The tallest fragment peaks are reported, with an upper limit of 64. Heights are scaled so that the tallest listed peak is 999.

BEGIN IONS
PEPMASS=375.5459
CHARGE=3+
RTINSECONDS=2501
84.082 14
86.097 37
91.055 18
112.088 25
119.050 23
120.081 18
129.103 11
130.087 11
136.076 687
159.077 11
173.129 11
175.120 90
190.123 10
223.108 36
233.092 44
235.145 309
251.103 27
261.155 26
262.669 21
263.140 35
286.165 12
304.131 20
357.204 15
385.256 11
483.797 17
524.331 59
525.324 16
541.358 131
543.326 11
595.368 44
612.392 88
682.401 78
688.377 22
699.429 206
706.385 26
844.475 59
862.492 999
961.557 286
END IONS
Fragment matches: 86.097 is L/I immonium, 112.088 is R-NH3 immonium, 136.076 is Y immonium, 159.077 is SA internal, 175.120 is y1, 223.108 is YS-CO internal, 233.092 is YS-H2O internal, 235.145 is a2, 251.103 is YS internal, 262.669 is y4-NH3²⁺, 263.140 is b2, 524.331 is y4-NH3, 541.358 is y4, 595.368 is y5-NH3, 612.392 is y5, 682.401 is y6-NH3, 699.429 is y6, 844.475 is y7-H2O, 862.492 is y7, 961.557 is y8
Proposed peptide: YVYSAPLRR, 0.99
Modifications: none; Calculated monoisotopic mass: 1123.6138 Da; Mass error: +1.8 ppm; Share of listed intensity explained: 92%; Backbone bonds with an ion: 6 of 8; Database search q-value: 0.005; Protein: Neuron navigator 2 (NAV2, Q8IVL1); Residues: 844-852; Taxon: Homo sapiens; Stretches of unproven order: P6-R8

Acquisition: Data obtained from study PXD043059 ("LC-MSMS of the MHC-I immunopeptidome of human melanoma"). Sample species: Homo sapiens. Sample details: extract: MHC class I immunoprecipitated peptides. The peptides under study were measured in the absence of a protease digestion step. Which instrument? orbitrap.